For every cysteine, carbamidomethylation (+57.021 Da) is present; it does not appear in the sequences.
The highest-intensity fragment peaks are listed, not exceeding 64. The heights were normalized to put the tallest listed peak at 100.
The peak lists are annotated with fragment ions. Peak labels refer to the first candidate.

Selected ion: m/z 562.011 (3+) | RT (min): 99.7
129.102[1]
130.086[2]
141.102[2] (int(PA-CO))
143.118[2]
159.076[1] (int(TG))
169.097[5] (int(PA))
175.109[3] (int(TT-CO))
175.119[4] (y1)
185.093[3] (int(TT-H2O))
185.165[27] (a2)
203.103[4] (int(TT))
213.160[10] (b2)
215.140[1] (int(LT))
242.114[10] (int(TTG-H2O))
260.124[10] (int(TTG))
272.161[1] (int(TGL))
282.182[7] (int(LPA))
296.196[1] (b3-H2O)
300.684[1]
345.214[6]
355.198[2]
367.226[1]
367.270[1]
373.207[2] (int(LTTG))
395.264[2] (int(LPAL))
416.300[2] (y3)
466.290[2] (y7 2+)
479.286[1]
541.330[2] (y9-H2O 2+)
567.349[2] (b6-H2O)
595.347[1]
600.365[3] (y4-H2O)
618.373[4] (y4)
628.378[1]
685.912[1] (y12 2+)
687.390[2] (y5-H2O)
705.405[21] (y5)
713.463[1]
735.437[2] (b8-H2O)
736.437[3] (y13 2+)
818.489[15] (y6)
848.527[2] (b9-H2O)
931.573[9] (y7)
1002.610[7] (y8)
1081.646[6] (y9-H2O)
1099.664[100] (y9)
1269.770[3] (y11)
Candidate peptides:
#1 VLTTGLPALISW[Oxidation]IKR (probable)
PTMs: oxidation on W12
Explained intensity: 93%
Bond coverage: 11 of 14
Protein match: Melittin (MELT, P01501)
Residues the ladder does not order: V1-L2, G5-L6, I13-K14

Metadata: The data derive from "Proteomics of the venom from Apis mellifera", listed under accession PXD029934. Sample: Apis mellifera. Digestion: trypsin. Instrument | Q Exactive HF-X.